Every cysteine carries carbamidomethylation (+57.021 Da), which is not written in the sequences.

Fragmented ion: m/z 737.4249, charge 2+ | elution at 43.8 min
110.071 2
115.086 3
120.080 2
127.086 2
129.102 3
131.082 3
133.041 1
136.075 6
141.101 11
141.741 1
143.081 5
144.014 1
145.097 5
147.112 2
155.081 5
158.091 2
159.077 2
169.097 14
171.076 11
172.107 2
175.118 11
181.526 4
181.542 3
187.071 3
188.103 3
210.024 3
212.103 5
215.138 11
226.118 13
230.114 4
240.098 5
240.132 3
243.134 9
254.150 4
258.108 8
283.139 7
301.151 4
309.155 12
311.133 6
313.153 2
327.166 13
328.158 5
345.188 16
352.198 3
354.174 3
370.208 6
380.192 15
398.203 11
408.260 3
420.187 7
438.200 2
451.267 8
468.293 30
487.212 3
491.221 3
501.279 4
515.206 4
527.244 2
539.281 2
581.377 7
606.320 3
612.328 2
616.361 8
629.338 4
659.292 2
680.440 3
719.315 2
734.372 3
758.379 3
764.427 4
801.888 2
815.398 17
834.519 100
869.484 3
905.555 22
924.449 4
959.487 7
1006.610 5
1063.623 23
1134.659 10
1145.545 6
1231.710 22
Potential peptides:
  IEPAGTAPGVIPPVR (99%)
Modified residues: none; Molecular formula: C67H112N18O19; Theoretical neutral mass: 1472.8351 Da; Mass error: +0.1 ppm; Intensity explained: 60%; Backbone bonds with an ion: 10 of 14; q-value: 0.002; From protein: Basement membrane-specific heparan sulfate proteoglycan core protein (Hspg2, E9PZ16); Species: Mus musculus; Neutral mass: 1472.835 Da; Specificity: one end was not made by the enzyme; Order taken from the database: I1-E2, P8-G9, P12-V14
Marked peaks: 127.09 -> internal PG-28 | 131.08 -> internal GT-28 | 141.10 -> internal PA-28 | 155.08 -> internal PG | 158.09 -> y1-17 | 159.08 -> internal GT | 169.10 -> internal PA | 175.12 -> y1 | 212.10 -> internal AGT-18 | 215.14 -> a2 | 226.12 -> internal PAG | 230.11 -> internal AGT | 243.13 -> b2 | 254.15 -> internal PGV | 301.15 -> internal AGTA | 327.17 -> internal PAGT | 398.20 -> internal PAGTA | 451.27 -> y4-17 | 468.29 -> y4 | 581.38 -> y5 | 616.36 -> y13(2+) | 680.44 -> y6 | 834.52 -> y8 | 905.56 -> y9 | 1006.61 -> y10 | 1063.62 -> y11 | 1134.66 -> y12 | 1231.71 -> y13

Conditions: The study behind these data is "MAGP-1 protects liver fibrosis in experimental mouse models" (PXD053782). The sample under study is from Mus musculus. The sample: material: liver extracellular matrix scaffold; genotype: wild type (Mfap2+/+ littermate); treatment: carbon tetrachloride (CCl4) injection; time: 8 weeks of CCl4; extract: decellularized insoluble matrix, in-solution digest. Proteins were digested with trypsin. Instrument = LTQ Orbitrap Elite; fragmentation = HCD.